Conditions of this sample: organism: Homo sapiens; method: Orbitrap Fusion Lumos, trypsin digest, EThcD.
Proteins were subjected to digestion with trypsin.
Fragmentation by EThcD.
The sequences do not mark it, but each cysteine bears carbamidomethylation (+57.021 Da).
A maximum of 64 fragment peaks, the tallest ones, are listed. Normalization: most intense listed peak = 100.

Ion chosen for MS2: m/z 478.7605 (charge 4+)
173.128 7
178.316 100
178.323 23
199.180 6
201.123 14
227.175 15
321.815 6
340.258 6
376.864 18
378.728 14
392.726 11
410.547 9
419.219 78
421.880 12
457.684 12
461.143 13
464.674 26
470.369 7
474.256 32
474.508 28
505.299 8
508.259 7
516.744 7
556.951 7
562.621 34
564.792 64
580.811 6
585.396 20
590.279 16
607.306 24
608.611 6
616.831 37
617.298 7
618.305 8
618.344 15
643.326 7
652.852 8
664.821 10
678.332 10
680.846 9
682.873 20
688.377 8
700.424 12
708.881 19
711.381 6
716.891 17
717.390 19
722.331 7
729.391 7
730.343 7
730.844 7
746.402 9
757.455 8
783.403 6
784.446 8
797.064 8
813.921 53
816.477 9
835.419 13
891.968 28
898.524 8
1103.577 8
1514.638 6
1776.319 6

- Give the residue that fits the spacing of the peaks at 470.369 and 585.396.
  Spacing 115.027 -> aspartate (D), residue mass 115.027.

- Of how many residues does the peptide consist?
  Its length is 16 residues.

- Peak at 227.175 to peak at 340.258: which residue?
  The gap is 113.083, which matches leucine or isoleucine (L/I), residue mass 113.084.

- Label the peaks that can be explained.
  [(564.792, "y9(2+)"), (376.864, "y9(3+)"), (410.547, "y10(3+) +T"), (730.343, "y12(2+) +DD"), (562.621, "y14(3+) +II"), (678.332, "z5"), (508.259, "z8(2+) +SIH"), (607.306, "z10(2+) +TP"), (664.821, "z11(2+) +D"), (722.331, "z12(2+) +D"), (835.419, "z14(2+) +II"), (227.175, "b2 +IL"), (340.258, "b3 +I"), (784.446, "b7"), (470.369, "c4"), (585.396, "c5 +D"), (700.424, "c6 +D"), (898.524, "c8 +TP"), (682.873, "c12(2+)"), (813.921, "c14(2+) +DF"), (891.968, "c15(2+) +R"), (199.180, "a2"), (474.256, "precursor-H2O(4+)"), (173.128, "internal SI-CO"), (201.123, "internal SI"), (474.508, "precursor-H2O(4+) 13C"), (730.844, "y12(2+) 13C")]

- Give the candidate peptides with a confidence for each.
  ILIIDDTPSIHEDFRK
Match probability: 85%
Lower-ranked matches: ILLIDDTPSIHEDFRK (10%)
Mass alone cannot separate the I and L versions.